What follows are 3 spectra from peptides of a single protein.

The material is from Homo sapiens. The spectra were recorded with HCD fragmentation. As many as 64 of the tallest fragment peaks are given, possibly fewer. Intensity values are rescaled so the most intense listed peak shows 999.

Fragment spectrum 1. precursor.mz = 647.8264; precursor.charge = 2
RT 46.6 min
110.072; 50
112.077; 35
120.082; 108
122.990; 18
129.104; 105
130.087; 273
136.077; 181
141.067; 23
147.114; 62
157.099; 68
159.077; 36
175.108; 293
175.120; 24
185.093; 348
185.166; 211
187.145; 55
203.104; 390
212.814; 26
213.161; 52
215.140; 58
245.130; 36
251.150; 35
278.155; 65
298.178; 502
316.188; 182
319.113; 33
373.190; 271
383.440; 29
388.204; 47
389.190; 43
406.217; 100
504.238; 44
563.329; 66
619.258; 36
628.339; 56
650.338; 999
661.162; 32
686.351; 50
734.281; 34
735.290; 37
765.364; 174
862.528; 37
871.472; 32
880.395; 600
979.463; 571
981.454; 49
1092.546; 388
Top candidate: TTLVDDPFQMK, near certain
Labelled peaks: 120.082 immonium F, 129.104 y1-H2O, 130.087 y1-NH3, 147.114 y1, 175.108 a2, 185.093 b2-H2O, 185.166 int LV-CO, 187.145 int TL-CO, 203.104 b2, 213.161 int LV, 215.140 int TL, 245.130 int PF, 278.155 y2, 298.178 b3-H2O, 316.188 b3, 373.190 int PFQ, 388.204 y3-H2O, 389.190 y3-NH3, 406.217 y3, 650.338 y5, 765.364 y6, 880.395 y7, 979.463 y8, 1092.546 y9

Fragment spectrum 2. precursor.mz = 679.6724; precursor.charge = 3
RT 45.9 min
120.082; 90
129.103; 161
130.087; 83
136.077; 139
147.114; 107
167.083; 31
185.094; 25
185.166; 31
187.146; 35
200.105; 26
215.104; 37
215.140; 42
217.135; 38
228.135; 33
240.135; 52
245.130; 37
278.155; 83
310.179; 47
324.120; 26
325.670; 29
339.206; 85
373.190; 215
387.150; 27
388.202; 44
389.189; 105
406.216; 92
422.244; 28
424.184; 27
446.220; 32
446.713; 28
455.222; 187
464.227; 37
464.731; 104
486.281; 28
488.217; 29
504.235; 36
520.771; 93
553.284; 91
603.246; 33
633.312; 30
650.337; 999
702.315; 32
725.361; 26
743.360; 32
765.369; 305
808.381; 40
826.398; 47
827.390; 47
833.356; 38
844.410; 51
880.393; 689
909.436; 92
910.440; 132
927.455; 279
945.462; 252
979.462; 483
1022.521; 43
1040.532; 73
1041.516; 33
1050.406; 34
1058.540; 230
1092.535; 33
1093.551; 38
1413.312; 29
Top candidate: EKVQEETTLVDDPFQMK, near certain
Labelled peaks: 120.082 immonium F, 129.103 y1-H2O, 130.087 y1-NH3, 147.114 y1, 187.146 int TL-CO, 215.104 int VD, 215.140 int TL, 217.135 int PF-CO, 228.135 int VQ, 240.135 b2-H2O, 245.130 int PF, 278.155 y2, 325.670 y5(2+), 339.206 b3-H2O, 373.190 int PFQ, 388.202 y3-H2O, 389.189 y3-NH3, 406.216 y3, 464.227 b8-H2O(2+), 488.217 int DPFQ, 504.235 int PFQM, 520.771 b9-H2O(2+), 553.284 y4, 633.312 y5-NH3, 650.337 y5, 725.361 b6-H2O, 743.360 b6, 765.369 y6, 826.398 b7-H2O, 827.390 b7-NH3, 844.410 b7, 880.393 y7, 927.455 b8-H2O, 945.462 b8, 979.462 y8, 1040.532 b9-H2O, 1041.516 b9-NH3, 1058.540 b9, 1092.535 y9

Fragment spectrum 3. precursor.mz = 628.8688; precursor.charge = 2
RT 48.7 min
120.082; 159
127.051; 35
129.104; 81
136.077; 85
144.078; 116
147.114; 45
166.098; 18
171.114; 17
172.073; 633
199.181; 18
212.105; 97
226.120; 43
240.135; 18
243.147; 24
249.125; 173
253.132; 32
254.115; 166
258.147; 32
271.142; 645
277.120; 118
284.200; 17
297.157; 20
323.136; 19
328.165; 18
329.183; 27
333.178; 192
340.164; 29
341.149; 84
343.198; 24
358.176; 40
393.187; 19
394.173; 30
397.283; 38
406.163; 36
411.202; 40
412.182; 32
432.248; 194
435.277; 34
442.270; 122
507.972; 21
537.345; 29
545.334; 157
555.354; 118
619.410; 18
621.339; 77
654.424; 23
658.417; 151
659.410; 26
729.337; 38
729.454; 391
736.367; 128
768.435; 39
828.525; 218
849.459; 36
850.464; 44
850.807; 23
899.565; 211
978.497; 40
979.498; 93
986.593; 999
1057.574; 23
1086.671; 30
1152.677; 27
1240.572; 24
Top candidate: NGVSAVALLVGEK, near certain
Labelled peaks: 129.104 y1-H2O, 144.078 a2, 147.114 y1, 171.114 int AV, 172.073 b2, 243.147 a3, 253.132 b3-H2O, 254.115 b3-NH3, 258.147 y2-H2O, 271.142 b3, 284.200 int VAL, 329.183 int SAVA, 333.178 y3, 340.164 b4-H2O, 341.149 b4-NH3, 358.176 b4, 397.283 int VALL, 411.202 b5-H2O, 412.182 b5-NH3, 432.248 y4, 545.334 y5, 658.417 y6, 729.454 y7, 828.525 y8, 899.565 y9, 986.593 y10

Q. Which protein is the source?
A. Splicing factor C9orf78 (C9orf78, Q9NZ63).

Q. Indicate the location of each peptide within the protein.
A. NGVSAVALLVGEK (45-57), EKVQEETTLVDDPFQMK (56-72), TTLVDDPFQMK (62-72).

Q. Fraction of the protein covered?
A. Residue count: 28 covered of 289 total (10%).